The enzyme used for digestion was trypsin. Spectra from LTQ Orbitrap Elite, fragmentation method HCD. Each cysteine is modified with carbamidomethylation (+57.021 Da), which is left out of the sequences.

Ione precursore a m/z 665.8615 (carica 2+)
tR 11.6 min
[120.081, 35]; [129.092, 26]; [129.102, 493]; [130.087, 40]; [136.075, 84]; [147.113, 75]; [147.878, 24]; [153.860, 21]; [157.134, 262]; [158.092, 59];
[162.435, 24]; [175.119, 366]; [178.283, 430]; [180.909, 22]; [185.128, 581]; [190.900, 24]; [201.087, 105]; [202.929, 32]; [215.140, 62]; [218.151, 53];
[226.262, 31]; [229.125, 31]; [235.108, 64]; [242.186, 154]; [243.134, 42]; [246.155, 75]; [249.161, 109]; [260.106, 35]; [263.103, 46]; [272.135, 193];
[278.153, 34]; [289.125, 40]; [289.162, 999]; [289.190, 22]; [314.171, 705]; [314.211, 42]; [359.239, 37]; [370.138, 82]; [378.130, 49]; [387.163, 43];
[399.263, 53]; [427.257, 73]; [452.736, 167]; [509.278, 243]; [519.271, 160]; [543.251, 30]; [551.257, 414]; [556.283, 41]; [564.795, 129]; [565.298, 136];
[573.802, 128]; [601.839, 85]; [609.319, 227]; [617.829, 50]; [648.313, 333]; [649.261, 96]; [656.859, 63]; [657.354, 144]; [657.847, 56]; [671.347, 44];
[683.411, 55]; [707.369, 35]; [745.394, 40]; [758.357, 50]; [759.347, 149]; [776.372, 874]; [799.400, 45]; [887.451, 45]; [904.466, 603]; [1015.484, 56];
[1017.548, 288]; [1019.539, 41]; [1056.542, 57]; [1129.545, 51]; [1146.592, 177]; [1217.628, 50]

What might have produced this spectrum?
LAELKQECLAR (confidence 0.99)

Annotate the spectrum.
{"776.37": "y6", "314.17": "b3", "904.47": "y7", "185.13": "b2", "175.12": "y1", "648.31": "y5", "1017.55": "y8", "157.13": "a2", "509.28": "y8(2+)", "609.32": "y10(2+)", "1146.59": "y9", "452.74": "y7(2+)", "519.27": "y4", "242.19": "int(LK)", "759.35": "y6-NH3", "565.30": "y9-H2O(2+)+i", "564.80": "y9-H2O(2+)", "573.80": "y9(2+)", "201.09": "int(AE)", "246.16": "y2", "427.26": "b4", "656.86": "p-H2O(2+)", "215.14": "int(EL-CO)", "158.09": "y1-NH3", "683.41": "b6", "399.26": "a4", "758.36": "y6-H2O", "1217.63": "y10", "243.13": "int(EL)", "359.24": "y3"}

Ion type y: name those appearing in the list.
y1, y2, y3, y4, y5, y6, y7, y8, y9 and y10.

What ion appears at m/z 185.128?
The peak at m/z 185.128 belongs to b2, i.e. the first 2 residues (LA), charge 1+.

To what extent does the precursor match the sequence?
From the calculated m/z, 665.8610, an error of +0.7 ppm follows.

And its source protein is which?
SAP domain-containing ribonucleoprotein (Sarnp, Q9D1J3), residues 13 to 23.